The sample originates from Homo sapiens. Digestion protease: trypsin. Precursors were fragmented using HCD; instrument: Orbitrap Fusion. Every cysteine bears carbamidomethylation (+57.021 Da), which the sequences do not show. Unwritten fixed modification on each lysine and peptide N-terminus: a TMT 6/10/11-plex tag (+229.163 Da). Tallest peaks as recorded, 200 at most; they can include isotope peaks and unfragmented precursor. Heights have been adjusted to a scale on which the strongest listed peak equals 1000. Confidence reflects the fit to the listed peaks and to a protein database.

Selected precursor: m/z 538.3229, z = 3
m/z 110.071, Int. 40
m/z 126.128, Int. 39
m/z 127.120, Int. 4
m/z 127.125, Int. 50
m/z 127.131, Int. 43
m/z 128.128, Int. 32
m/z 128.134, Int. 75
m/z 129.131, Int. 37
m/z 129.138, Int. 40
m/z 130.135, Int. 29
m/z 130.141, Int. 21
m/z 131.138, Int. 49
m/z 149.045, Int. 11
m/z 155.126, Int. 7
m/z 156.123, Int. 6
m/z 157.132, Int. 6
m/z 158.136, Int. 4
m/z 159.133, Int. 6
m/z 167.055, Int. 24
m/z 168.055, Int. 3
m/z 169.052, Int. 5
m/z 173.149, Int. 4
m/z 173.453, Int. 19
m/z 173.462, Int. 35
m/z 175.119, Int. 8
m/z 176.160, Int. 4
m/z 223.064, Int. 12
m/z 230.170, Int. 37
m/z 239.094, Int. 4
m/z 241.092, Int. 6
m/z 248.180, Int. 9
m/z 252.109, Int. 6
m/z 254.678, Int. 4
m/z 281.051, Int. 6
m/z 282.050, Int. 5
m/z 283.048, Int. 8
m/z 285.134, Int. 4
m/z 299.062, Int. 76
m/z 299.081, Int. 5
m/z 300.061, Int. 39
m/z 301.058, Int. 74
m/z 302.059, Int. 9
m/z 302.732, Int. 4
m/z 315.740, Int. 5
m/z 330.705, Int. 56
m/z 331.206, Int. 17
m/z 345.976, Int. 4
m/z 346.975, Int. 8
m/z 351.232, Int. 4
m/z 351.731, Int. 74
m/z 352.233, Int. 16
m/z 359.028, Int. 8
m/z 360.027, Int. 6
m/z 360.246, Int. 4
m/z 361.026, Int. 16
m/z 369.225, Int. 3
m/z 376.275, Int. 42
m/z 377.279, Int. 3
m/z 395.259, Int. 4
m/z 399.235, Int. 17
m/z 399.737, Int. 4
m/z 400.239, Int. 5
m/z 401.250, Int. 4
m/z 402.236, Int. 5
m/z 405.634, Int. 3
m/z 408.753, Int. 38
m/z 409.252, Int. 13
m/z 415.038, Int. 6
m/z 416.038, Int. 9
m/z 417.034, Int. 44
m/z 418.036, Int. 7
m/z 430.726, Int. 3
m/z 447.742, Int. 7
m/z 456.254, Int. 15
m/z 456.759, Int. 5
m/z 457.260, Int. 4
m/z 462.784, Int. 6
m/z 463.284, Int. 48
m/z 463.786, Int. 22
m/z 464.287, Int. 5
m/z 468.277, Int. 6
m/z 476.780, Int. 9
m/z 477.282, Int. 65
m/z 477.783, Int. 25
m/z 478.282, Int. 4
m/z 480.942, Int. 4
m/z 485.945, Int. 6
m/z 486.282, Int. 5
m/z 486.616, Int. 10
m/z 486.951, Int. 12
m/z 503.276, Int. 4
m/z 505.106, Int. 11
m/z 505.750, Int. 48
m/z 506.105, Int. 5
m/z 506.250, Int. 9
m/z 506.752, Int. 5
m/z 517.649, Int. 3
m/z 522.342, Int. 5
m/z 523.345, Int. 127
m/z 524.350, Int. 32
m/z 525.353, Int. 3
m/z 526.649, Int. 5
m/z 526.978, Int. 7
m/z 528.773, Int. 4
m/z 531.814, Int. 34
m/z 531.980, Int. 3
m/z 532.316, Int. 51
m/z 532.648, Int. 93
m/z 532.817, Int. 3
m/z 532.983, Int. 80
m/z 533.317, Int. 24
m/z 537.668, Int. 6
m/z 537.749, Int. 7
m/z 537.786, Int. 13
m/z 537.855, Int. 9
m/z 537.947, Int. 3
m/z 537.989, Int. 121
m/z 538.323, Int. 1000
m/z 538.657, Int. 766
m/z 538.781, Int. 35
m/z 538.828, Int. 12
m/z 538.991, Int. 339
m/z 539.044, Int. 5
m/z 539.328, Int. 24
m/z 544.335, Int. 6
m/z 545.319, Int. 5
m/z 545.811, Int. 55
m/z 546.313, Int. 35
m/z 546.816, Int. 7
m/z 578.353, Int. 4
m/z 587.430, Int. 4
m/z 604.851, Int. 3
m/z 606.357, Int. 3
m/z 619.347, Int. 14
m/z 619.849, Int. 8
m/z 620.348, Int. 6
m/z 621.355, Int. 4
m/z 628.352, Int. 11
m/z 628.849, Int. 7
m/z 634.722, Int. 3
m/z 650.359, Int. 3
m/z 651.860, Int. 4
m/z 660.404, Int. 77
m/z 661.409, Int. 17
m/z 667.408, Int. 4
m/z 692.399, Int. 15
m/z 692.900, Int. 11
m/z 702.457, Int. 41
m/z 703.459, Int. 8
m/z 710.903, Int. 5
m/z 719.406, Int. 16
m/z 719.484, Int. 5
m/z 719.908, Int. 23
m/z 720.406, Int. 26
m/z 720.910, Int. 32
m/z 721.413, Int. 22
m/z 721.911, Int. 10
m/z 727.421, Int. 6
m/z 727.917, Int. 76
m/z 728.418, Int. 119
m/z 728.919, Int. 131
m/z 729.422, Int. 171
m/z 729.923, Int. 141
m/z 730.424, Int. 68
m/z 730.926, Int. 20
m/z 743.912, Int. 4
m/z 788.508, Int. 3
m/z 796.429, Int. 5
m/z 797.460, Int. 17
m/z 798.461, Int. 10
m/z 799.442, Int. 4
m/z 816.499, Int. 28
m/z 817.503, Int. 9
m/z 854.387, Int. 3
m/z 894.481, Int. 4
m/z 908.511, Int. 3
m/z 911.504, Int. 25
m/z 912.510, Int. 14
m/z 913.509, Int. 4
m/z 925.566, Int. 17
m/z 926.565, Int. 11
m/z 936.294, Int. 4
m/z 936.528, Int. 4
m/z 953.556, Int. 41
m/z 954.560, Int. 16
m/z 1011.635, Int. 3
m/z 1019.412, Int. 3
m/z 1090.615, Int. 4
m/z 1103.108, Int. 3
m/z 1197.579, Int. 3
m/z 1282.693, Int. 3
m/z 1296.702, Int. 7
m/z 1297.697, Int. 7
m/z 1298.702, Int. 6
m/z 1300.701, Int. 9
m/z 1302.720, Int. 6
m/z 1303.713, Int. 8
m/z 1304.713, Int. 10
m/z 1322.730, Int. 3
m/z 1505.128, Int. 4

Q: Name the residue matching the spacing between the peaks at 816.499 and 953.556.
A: The distance between the peaks is 137.057, which fits the residue mass of histidine (H), 137.059.

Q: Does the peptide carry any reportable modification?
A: Yes, this peptide has deamidation on N2.

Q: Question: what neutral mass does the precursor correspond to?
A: 1611.947 Da, where the mass equals 3 times (m/z − 1.00728).

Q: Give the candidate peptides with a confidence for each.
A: KN[+0.9840]NHHFK
ID confidence: 95%

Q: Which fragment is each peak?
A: 110.071 [immonium H], 126.128 [reporter ion], 127.120 [reporter ion], 127.125 [reporter ion], 127.131 [reporter ion], 128.128 [reporter ion], 128.134 [reporter ion], 129.131 [reporter ion], 129.138 [reporter ion], 130.135 [reporter ion], 130.141 [reporter ion], 131.138 [reporter ion], 230.170 [intact tag], 330.705 [y3++], 331.206 [y3++ isotope], 351.731 [b2++], 352.233 [b2++ isotope], 376.275 [y1], 377.279 [y1 isotope], 399.235 [y4++], 399.737 [y4++ isotope], 408.753 [b3++], 409.252 [b3++ isotope], 447.742 [y5-NH3++], 456.254 [y5++], 456.759 [y5++ isotope], 457.260 [y5++ 2nd isotope], 468.277 [b4-H2O++], 477.282 [b4++], 477.783 [b4++ isotope], 478.282 [b4++ 2nd isotope], 523.345 [y2], 524.350 [y2 isotope], 525.353 [y2 2nd isotope], 532.316 [precursor-H2O+++], 532.648 [precursor-NH3+++], 532.983 [precursor-NH3+++ isotope], 533.317 [precursor-NH3+++ 2nd isotope], 538.323 [precursor+++], 538.657 [precursor+++ isotope], 538.991 [precursor+++ 2nd isotope], 539.328 [precursor+++ 3rd isotope], 545.811 [b5++], 546.313 [b5++ isotope], 546.816 [b5++ 2nd isotope], 587.430 [b1], 619.347 [b6++], 619.849 [b6++ isotope], 620.348 [b6++ 2nd isotope], 660.404 [y3], 661.409 [y3 isotope], 702.457 [b2], 703.459 [b2 isotope], 788.508 [a3], 797.460 [y4], 798.461 [y4 isotope], 816.499 [b3], 817.503 [b3 isotope], 894.481 [y5-NH3], 911.504 [y5], 912.510 [y5 isotope], 913.509 [y5 2nd isotope], 925.566 [a4], 926.565 [a4 isotope], 936.528 [b4-NH3], 953.556 [b4], 954.560 [b4 isotope], 1090.615 [b5]

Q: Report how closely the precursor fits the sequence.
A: We calculate m/z 538.3224, so the error is +0.9 ppm.

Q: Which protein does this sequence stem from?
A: Gamma-glutamyl hydrolase (GGH, Q92820), residues 281 to 287.

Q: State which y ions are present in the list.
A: y1, y2, y3, y4 and y5.